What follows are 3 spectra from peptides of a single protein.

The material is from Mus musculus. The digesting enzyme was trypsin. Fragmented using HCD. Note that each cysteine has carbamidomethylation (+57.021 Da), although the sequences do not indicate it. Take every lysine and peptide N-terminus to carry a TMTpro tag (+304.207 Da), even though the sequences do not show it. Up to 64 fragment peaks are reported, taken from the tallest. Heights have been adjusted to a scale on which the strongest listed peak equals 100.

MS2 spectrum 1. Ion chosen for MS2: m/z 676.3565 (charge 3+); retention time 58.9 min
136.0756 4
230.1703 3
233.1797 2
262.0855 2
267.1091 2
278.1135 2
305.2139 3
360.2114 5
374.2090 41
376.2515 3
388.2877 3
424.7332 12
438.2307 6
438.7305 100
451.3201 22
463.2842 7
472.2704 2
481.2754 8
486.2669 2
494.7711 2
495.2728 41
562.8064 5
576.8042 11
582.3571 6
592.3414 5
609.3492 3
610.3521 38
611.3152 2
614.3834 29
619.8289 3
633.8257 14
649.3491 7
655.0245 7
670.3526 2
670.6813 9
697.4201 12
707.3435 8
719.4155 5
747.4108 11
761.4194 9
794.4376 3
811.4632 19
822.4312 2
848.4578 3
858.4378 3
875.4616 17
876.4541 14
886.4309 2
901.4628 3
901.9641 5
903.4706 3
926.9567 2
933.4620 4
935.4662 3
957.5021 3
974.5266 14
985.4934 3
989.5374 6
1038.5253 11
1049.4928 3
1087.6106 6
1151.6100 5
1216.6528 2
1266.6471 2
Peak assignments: 136.0756 is imm Y, 262.0855 is int(NM[Oxidation]), 267.1091 is int(HE), 278.1135 is int(YN), 305.2139 is whole tag, 374.2090 is b4^2, 376.2515 is b1, 438.2307 is y4^2, 438.7305 is b5^2, 451.3201 is y1, 463.2842 is b2, 486.2669 is b6-H2O^2, 495.2728 is b6^2, 576.8042 is b7^2, 582.3571 is a3, 592.3414 is b3-H2O, 610.3521 is b3, 614.3834 is y2, 633.8257 is b8^2, 655.0245 is precursor-CH4SO^3, 670.3526 is precursor-H2O^3, 670.6813 is precursor-NH3^3, 697.4201 is y3-CH4SO, 707.3435 is b9^2, 719.4155 is a4, 747.4108 is b4, 761.4194 is y3, 811.4632 is y4-CH4SO, 848.4578 is a5, 858.4378 is b5-H2O, 875.4616 is y4, 876.4541 is b5, 974.5266 is y5-CH4SO, 989.5374 is b6, 1038.5253 is y5, 1087.6106 is y6-CH4SO, 1151.6100 is y6, 1216.6528 is y7-CH4SO, 1266.6471 is b8
Candidate sequences:
  ASFHELYNM[Oxidation]YK, very high

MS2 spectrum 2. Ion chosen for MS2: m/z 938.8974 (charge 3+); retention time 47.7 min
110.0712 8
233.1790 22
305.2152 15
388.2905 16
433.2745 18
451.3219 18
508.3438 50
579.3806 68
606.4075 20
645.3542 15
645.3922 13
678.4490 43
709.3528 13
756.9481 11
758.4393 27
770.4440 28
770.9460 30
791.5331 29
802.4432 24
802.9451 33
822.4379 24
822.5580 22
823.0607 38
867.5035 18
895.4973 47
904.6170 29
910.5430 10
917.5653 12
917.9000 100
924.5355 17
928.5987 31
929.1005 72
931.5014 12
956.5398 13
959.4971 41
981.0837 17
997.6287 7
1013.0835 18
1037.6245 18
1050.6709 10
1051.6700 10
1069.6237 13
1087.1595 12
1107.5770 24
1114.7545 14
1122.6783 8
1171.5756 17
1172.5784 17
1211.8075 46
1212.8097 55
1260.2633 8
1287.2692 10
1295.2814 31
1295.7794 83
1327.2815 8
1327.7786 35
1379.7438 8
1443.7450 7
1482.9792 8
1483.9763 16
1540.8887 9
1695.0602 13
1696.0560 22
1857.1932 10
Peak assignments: 110.0712 is imm H, 305.2152 is whole tag, 433.2745 is b1, 451.3219 is y1, 508.3438 is y2, 579.3806 is y3, 606.4075 is y9^2, 645.3542 is b3-CH4SO, 645.3922 is int(PDK), 678.4490 is y4, 709.3528 is b3, 758.4393 is b4-CH4SO, 791.5331 is y5, 802.4432 is b8^2, 802.9451 is b8^2+i, 822.4379 is b4, 822.5580 is y10^2, 823.0607 is y10^2+i, 895.4973 is b5-CH4SO, 904.6170 is y6, 917.5653 is precursor-CH4SO^3, 928.5987 is y12^2, 931.5014 is a5, 959.4971 is b5, 1107.5770 is b7-CH4SO, 1114.7545 is y8, 1171.5756 is b7, 1172.5784 is b7+i, 1211.8075 is y9, 1212.8097 is y9+i
Candidate sequences:
  QM[Oxidation]ELHPDKPPILLVAGK, very high

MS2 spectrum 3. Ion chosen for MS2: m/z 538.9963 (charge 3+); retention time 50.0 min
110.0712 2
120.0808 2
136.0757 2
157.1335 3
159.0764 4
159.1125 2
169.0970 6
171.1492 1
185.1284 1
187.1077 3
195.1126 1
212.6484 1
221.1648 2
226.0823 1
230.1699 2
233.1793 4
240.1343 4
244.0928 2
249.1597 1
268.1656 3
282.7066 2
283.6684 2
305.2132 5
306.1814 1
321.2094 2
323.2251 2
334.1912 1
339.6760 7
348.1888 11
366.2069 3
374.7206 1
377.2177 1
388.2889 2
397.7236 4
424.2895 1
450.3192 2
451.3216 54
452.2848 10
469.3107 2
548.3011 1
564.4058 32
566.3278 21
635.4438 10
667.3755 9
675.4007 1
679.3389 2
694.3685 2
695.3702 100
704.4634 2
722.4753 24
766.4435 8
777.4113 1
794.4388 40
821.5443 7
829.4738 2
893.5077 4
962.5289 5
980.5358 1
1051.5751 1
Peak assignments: 120.0808 is imm F, 157.1335 is int(AL-CO), 159.0764 is int(SA), 159.1125 is int(VS-CO), 169.0970 is int(VS-H2O), 185.1284 is int(AL), 187.1077 is int(VS), 226.0823 is int(NE-H2O), 244.0928 is int(NE), 282.7066 is y2^2, 305.2132 is whole tag, 424.2895 is a1, 451.3216 is y1, 452.2848 is b1, 564.4058 is y2, 566.3278 is b2, 635.4438 is y3, 667.3755 is a3, 695.3702 is b3, 704.4634 is y4-H2O, 722.4753 is y4, 766.4435 is a4, 777.4113 is b4-NH3, 794.4388 is b4, 821.5443 is y5, 893.5077 is b5, 962.5289 is b6-H2O, 980.5358 is b6, 1051.5751 is b7
Candidate sequences:
  FNEVVSALK, very high

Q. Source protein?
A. Unconventional myosin-VI (Myo6, Q64331).

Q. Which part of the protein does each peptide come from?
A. ASFHELYNMYK (709-719), FNEVVSALK (853-861), QMELHPDKPPILLVAGK (1182-1198).

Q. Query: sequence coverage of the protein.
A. Coverage by residue: 37 of 1262 (3%).